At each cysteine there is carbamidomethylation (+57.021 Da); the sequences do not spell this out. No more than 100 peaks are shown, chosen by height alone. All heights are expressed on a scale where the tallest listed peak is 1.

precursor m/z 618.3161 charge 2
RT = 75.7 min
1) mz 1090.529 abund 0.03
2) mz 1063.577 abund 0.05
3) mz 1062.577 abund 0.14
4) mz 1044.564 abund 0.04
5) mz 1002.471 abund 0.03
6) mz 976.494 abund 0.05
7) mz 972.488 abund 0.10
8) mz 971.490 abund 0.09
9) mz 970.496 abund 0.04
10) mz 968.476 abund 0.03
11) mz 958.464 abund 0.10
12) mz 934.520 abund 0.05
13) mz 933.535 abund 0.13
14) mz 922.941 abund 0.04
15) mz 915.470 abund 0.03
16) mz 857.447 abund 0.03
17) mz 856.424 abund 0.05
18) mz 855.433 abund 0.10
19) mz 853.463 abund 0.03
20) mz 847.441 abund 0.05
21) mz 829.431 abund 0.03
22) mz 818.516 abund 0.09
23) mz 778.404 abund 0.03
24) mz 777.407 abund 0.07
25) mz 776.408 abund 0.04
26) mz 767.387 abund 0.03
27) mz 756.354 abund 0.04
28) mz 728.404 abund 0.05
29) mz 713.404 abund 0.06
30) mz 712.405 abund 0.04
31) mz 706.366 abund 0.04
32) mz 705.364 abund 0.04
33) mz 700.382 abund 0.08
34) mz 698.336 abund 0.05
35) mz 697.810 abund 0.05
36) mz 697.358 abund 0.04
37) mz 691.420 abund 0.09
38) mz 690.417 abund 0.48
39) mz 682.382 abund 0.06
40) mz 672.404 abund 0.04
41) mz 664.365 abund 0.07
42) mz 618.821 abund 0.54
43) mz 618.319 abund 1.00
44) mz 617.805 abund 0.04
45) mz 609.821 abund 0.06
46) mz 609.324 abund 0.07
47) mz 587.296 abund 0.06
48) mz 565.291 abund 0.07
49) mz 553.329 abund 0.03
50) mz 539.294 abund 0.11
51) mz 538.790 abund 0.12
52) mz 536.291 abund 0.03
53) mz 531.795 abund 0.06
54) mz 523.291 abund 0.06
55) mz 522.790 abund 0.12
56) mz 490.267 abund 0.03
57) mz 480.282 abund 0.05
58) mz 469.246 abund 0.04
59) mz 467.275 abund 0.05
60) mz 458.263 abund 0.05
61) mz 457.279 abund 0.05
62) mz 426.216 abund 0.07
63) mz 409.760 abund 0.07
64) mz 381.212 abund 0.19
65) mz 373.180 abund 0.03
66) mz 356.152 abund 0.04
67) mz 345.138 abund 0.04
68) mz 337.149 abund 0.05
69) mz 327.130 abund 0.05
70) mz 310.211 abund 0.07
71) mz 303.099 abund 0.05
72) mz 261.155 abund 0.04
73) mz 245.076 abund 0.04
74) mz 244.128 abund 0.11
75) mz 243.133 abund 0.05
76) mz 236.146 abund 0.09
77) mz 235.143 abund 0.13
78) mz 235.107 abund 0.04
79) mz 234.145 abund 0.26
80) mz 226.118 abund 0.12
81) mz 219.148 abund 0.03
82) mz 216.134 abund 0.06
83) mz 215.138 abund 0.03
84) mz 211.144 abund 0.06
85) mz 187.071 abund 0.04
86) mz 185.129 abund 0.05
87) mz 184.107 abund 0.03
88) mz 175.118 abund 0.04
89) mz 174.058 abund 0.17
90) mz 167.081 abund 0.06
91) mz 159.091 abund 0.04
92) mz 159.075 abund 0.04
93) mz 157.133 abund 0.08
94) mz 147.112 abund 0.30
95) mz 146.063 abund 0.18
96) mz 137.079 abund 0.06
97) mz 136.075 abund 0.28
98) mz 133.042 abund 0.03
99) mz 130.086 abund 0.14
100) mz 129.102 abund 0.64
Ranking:
* (+42.01)-MEDKPLVFSK, confident
Modifications: acetylation on the N-terminus
Formula: C56H90N12O17S
Observed mass: 1234.618 Da
Order not fixed by the main ion series: P5-L6
Peak assignments: y1 (147.112); y2 (234.145); y3 (381.212); y4 (480.282); y6 (690.417); y7 (818.516); y7^2+ (409.760); y8 (933.535); y8^2+ (467.275); y9 (1062.577); y9^2+ (531.795); b1 (174.058); b2 (303.099); b6 (756.354); b7 (855.433); y1-18 (129.102); y1-17 (130.086); y2-18 (216.134); y6-18 (672.404); y8-18^2+ (458.263); y9-18 (1044.564); y9-18^2+ (522.790); a1 (146.063); parent-18^2+ (609.324); parent^2+ (618.319); internal PLV (310.211); internal PLVF (457.279); y9-18^2+ 13C (523.291); parent-18^2+ 13C (609.821); parent^2+ 13C (618.821); y6 13C (691.420); y9 13C (1063.577)

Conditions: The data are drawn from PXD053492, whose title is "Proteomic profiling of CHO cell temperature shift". Sample origin: Cricetulus griseus. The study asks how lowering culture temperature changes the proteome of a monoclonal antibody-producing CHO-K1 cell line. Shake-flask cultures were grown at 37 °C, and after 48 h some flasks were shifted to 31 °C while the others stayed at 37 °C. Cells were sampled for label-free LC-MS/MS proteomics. Sample details: strain: CHO-K1 (monoclonal antibody producing); material: cells; medium: SFM-II; treatment: 37 °C (no shift). The sample was digested using trypsin. For these measurements the instrument was Orbitrap Eclipse and fragmentation was done by HCD.